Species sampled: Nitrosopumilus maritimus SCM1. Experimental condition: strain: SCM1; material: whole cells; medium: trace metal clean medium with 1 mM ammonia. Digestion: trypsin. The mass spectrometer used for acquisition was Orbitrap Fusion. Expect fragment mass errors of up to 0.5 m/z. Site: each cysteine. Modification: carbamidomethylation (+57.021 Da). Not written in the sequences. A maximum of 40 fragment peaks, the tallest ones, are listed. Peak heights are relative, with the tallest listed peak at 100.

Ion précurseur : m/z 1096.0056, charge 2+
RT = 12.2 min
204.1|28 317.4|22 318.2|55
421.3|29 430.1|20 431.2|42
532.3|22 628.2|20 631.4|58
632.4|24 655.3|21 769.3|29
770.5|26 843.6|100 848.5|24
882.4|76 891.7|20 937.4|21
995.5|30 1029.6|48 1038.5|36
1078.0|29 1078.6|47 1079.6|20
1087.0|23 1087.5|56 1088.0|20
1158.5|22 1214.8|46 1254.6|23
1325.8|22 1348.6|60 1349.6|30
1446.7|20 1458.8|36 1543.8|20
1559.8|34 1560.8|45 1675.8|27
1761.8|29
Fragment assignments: 204.1: y2 | 318.2: y3 | 431.2: y4 | 532.3: y5 | 631.4: y6 | 843.6: y8 | 1029.6: y10 | 1214.8: y12 | 1458.8: y14 | 1559.8: y15 | 1761.8: y17 | 1038.5: y20^2+ | 317.4: b3 | 430.1: b4 | 848.5: b8 | 1348.6: b13 | 1560.8: b15 | 1325.8: y13-H2O | 1543.8: b15-NH3 | 1087.0: precursor-H2O^2+ | 1349.6: b13 13C
Leading candidate: DSNISDTDEGKGEPDVTINGK
Posterior probability: 99%
PTMs: none
Chemical formula: C88H143N25O40
Calculated mass: 2189.9924 Da
Precursor error: +1.9 ppm
Matched intensity: 59%
Protein's organism: Nitrosopumilus maritimus